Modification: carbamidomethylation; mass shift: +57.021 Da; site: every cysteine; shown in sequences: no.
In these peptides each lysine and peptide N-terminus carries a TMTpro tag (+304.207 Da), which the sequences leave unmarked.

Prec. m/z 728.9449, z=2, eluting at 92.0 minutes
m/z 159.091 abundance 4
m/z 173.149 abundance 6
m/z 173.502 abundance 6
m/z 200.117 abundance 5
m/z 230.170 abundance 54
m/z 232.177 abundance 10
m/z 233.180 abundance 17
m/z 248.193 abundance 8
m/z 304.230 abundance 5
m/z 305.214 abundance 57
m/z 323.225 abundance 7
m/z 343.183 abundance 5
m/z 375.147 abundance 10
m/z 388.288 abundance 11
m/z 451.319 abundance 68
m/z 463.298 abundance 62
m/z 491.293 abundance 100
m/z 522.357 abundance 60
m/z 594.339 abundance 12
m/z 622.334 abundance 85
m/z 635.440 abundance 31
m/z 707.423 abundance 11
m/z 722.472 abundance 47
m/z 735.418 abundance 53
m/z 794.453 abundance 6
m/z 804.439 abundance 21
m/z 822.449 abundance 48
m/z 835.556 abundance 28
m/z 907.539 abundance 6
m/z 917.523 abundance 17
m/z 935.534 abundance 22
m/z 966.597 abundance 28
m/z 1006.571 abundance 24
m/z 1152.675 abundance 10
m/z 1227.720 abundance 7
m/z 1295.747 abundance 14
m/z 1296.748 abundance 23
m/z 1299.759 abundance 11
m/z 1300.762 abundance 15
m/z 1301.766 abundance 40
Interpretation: WMLSLAK
Estimated confidence: 0.99
Alternative assignments: none in contention
Mods: only the fixed ones
Formula: C56[13C]14H115N11[15N]4O15S
Precursor mass error: -1.1 ppm
Explained intensity: 75%
Backbone bonds with an ion: 6 of 6
Source protein: 2',3'-cyclic-nucleotide 3'-phosphodiesterase (Cnp, P13233)
Protein positions: 379-385
Species: Rattus norvegicus
Order taken from the database: none
Peaks accounted for:
159.09  W immonium
305.21  tag ion
451.32  y1
463.30  a1
491.29  b1
522.36  y2
594.34  a2
622.33  b2
635.44  y3
707.42  a3
722.47  y4
735.42  b3
794.45  a4
804.44  b4-H2O
822.45  b4
835.56  y5
907.54  a5
917.52  b5-H2O
935.53  b5
966.60  y6
1006.57  b6

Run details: Sample from Rattus norvegicus. Sample details: material: whole brain. The protein sample was treated with trypsin for digestion. Precursors were fragmented using HCD; instrument: Orbitrap Fusion.